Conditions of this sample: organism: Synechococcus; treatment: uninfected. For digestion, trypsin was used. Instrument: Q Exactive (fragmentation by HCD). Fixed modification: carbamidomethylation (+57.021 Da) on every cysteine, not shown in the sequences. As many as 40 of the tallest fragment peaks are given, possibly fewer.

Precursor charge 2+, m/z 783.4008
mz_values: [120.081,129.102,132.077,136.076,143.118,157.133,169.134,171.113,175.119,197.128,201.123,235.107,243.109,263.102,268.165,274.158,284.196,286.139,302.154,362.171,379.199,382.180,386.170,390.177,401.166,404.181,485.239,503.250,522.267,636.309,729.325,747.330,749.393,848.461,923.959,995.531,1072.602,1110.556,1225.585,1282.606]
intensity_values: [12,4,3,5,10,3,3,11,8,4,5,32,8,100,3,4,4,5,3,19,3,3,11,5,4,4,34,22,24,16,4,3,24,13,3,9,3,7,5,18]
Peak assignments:
175.12,y1
522.27,y4
636.31,y5
749.39,y6
848.46,y7
995.53,y8
1110.56,y9
1225.59,y10
1282.61,y11
171.11,b2
284.20,b3
143.12,a2
286.14,int(LGD)
362.17,int(DFV)
401.17,int(LGDD)
120.08,imm(F)
136.08,imm(Y)
Peptide matches:
1. GLLGDDFVLNPSYR (99%)
Elemental formula: C71H108N18O22 | Bonds covered: 10 of 13 | Peptide ends: one end was not made by the enzyme